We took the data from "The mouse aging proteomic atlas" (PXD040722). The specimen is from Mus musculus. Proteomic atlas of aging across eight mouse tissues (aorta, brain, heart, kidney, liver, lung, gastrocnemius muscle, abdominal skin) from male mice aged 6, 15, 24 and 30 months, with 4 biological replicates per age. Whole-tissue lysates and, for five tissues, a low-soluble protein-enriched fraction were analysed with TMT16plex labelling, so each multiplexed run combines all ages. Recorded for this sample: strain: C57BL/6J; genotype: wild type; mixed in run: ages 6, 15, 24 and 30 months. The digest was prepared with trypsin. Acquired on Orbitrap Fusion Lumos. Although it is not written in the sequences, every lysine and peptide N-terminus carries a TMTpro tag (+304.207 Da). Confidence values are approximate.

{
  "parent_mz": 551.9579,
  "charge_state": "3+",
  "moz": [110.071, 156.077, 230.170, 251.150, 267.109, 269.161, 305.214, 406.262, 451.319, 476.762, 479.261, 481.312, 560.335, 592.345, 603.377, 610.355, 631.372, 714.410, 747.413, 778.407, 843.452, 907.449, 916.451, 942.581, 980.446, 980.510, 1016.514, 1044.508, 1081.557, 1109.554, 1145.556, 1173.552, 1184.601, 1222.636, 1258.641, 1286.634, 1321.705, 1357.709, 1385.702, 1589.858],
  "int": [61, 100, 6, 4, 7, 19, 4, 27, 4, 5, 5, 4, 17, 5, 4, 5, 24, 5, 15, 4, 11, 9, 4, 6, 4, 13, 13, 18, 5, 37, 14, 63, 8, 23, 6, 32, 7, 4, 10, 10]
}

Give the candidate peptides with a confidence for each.
TPGAM(ox)EHELVLH [99%]

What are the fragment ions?
156.077 (y1), 1173.552 (b8), 110.071 (imm. H), 1109.554 (b8-CH4SO), 1286.634 (b9), 406.262 (b1), 631.372 (b4), 1222.636 (b9-CH4SO), 269.161 (y2), 1044.508 (b7), 560.335 (b3), 747.413 (y6), 1145.556 (a8), 980.510 (b7-CH4SO), 1016.514 (a7), 843.452 (b6-CH4SO), 1385.702 (b10), 907.449 (b6), 1184.601 (y11-CH4SO), 1321.705 (b10-CH4SO), 267.109 (EH internal), 1258.641 (a9), 479.261 (HELV internal), 610.355 (y5), 714.410 (b5-CH4SO), 592.345 (y5-H2O), 305.214 (tag ion), 603.377 (a4), 778.407 (b5), 1357.709 (a10), 251.150 (y2-H2O), 481.312 (y4)

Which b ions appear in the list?
b1, b3, b4, b5, b6, b7, b8, b9 and b10.

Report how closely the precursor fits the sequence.
That is an error of +0.1 ppm, since the calculated m/z is 551.9578.

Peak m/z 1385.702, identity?
The ion at m/z 1385.702 is b10, corresponding to the first 10 residues (TPGAMEHELV), charge 1+.

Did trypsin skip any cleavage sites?
No missed sites.